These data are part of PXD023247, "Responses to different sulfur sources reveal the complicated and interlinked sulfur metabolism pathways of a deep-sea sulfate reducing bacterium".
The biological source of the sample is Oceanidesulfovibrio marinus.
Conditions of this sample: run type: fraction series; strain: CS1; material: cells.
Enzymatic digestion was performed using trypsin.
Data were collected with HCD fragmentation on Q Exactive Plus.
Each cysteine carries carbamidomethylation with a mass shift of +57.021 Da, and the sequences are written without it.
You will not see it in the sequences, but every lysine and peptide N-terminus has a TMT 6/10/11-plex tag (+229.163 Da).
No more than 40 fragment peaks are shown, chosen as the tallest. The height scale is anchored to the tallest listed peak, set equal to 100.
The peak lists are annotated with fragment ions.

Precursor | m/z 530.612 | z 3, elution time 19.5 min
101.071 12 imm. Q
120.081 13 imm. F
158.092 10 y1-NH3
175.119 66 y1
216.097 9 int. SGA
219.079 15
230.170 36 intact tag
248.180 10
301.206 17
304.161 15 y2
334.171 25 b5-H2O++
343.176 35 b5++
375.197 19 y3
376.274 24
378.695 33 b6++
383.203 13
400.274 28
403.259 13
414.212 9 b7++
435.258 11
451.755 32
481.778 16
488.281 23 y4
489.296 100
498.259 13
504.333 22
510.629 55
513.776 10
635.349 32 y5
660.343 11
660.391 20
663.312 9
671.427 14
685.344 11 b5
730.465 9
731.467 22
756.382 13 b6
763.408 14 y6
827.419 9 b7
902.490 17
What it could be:
* HSSSGAAQFLAER, 0.99
Elemental formula: C65[13C]4H109N20[15N]O22
Calculated mass: 1588.8161 Da
Bonds covered: 8 of 12
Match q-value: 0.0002
Source protein: Aspartate carbamoyltransferase (pyrB, A0ABX6NJ78)
Protein's organism: Oceanidesulfovibrio marinus
Observed mass: 1588.814 Da
Order not shown by the fragments: H1-G5